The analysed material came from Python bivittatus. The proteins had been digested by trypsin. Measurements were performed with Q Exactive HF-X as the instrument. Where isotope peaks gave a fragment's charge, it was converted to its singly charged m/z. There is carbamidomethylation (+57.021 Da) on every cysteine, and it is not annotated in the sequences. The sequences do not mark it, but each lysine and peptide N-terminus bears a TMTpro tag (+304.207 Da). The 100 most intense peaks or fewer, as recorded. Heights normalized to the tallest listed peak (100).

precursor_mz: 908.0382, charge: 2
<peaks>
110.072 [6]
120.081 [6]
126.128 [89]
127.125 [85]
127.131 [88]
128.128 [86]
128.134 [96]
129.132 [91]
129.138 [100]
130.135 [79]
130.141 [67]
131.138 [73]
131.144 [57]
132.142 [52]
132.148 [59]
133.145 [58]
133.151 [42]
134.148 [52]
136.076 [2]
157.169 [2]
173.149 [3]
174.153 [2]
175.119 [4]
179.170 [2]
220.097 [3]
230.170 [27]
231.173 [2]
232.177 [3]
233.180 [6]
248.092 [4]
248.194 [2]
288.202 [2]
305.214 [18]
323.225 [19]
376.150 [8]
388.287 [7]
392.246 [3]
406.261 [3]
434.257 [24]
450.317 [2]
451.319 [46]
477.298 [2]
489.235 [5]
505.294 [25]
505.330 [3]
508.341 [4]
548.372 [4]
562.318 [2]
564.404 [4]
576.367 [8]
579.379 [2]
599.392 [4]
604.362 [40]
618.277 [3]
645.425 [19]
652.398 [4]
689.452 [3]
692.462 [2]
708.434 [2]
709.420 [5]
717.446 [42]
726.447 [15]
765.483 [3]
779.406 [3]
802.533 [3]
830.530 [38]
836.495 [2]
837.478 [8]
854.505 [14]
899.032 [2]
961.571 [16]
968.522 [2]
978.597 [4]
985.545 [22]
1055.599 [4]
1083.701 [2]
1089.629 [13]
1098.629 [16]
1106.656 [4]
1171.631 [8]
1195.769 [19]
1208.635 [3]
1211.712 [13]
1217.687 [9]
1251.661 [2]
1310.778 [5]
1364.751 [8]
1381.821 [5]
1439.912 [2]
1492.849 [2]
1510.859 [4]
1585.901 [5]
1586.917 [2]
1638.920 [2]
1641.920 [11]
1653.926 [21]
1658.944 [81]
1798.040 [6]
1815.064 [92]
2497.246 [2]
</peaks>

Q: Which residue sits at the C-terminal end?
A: K (lysine).

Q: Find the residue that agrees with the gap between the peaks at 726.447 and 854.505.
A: The observed gap, 128.058, agrees with the residue mass of glutamine (Q), 128.059.

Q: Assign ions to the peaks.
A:
- 451.319: y1 +K
- 726.447: y3 +QF
- 854.505: y4 +Q
- 985.545: y5 +M
- 1098.629: y6 +L
- 1211.712: y7 +L
- 1310.778: y8 +V
- 1381.821: y9 +A
- 434.257: b1 +E
- 505.294: b2 +A
- 604.362: b3 +V
- 717.446: b4 +L
- 830.530: b5 +L
- 961.571: b6 +M
- 1089.629: b7 +Q
- 1217.687: b8 +Q
- 1364.751: b9 +F
- 708.434: y3-H2O
- 709.420: y3-NH3
- 836.495: y4-H2O
- 837.478: y4-NH3
- 968.522: y5-NH3
- 406.261: a1
- 477.298: a2
- 576.367: a3
- 689.452: a4
- 802.533: a5
- 899.032: precursor-H2O++
- 1815.064: precursor
- 120.081: imm(F)
- 305.214: tag ion
- 126.128: reporter
- 127.125: reporter
- 127.131: reporter
- 128.128: reporter
- 128.134: reporter
- 129.132: reporter
- 129.138: reporter
- 130.135: reporter
- 130.141: reporter
- 131.138: reporter
- 131.144: reporter
- 132.142: reporter
- 132.148: reporter
- 133.145: reporter
- 133.151: reporter
- 134.148: reporter

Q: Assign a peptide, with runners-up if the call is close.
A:
1) EAVLLMQQFK | 99%

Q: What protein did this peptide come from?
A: D-2-hydroxyglutarate dehydrogenase, mitochondrial (D2HGDH, A0A9F5J7K6), residues 568 to 577.

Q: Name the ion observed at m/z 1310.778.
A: What appears at m/z 1310.778 is y8, namely the last 8 residues (VLLMQQFK), charge 1+.

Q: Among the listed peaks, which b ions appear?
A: b1, b2, b3, b4, b5, b6, b7, b8 and b9.